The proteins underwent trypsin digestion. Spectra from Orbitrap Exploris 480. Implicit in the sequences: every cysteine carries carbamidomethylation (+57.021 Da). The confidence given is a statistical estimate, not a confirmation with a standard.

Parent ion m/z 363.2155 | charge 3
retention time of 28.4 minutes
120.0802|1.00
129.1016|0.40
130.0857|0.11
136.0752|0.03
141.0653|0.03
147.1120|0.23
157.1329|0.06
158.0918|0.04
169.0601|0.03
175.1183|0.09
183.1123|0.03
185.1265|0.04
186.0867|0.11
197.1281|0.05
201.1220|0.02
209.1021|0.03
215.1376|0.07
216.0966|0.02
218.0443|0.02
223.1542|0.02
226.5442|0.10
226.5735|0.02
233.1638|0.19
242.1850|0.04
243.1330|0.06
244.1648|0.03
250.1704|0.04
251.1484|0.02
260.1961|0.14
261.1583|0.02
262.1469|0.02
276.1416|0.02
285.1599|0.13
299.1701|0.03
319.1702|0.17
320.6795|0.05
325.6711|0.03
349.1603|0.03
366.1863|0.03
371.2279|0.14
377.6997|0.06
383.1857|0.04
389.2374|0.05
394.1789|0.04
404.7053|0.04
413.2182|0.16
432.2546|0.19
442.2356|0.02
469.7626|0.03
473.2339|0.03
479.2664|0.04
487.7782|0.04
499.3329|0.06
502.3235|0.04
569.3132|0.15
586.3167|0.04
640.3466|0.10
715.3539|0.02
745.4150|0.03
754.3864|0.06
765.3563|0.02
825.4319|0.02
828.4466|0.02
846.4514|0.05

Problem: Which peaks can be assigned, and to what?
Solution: y1 (147.11) | y2 (260.20) | y3 (389.24) | y4 (502.32) | y7 (846.45) | y8²⁺ (487.78) | b2 (242.19) | b5 (586.32) | b7 (828.45) | y1-H2O (129.10) | y1-NH3 (130.09) | y3-H2O (371.23) | y8-NH3²⁺ (479.27)

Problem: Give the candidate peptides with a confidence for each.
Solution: IKTNELELK (confident)
Apparently also in the isolation window: FLANAHIGSR (3+), giving y1 (175.12) | b2 (261.16) | y3 (319.17) | y4 (432.25) | y5 (569.31) | y6 (640.35) | y8 (825.43)